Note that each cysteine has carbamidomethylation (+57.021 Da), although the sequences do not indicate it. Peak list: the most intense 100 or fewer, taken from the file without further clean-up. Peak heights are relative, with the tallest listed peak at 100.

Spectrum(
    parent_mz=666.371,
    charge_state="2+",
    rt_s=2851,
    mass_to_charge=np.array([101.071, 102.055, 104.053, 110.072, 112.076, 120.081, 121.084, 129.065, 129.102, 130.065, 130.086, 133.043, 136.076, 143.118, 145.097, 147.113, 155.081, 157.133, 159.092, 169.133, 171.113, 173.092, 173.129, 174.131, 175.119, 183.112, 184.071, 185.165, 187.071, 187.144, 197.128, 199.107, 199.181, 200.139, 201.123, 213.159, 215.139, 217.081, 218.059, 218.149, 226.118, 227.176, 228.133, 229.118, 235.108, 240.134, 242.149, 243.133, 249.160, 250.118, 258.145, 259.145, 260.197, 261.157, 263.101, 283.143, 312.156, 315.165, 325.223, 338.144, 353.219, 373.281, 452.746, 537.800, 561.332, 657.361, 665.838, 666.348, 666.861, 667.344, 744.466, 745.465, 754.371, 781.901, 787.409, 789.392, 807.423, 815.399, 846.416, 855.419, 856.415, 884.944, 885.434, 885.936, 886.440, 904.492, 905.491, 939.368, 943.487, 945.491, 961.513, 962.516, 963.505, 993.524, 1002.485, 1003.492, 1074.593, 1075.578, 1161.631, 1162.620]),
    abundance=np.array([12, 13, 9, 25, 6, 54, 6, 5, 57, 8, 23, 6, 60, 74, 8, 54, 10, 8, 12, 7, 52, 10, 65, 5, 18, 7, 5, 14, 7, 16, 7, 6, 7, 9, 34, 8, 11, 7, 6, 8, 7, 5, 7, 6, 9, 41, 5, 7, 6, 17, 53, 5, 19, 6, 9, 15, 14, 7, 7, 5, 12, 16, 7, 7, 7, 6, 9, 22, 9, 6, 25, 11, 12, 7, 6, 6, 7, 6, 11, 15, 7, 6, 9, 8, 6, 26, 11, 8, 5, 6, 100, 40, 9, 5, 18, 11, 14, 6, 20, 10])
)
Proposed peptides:
1) GISLGCGNSILIK [0.99]
Modified residues: only the fixed ones | Chemical formula: C57H102N16O18S | Theoretical neutral mass: 1330.7279 Da | Matched intensity: 45% | Bonds covered: 8 of 12 | Precursor neutral mass: 1330.727 Da | Stretches of unproven order: G1-I2, G7-I10
Peak identities: y1-H2O at 129.102; y1-NH3 at 130.086; C(cam) immonium at 133.043; a2 at 143.118; y1 at 147.113; b2 at 171.113; b3-H2O at 240.134; b3 at 258.145; b3 isotope at 259.145; y2 at 260.197; internal-NSI at 315.165; b4-H2O at 353.219; y3 at 373.281; y8²⁺ at 452.746; y10²⁺ at 537.800; prec-H2O²⁺ at 657.361; y7 at 744.466; y7 isotope at 745.465; y8 at 904.492; y8 isotope at 905.491; y9 at 961.513; y9 isotope at 962.516; y10 at 1074.593; y11 at 1161.631

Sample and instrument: The proteins were cleaved with trypsin.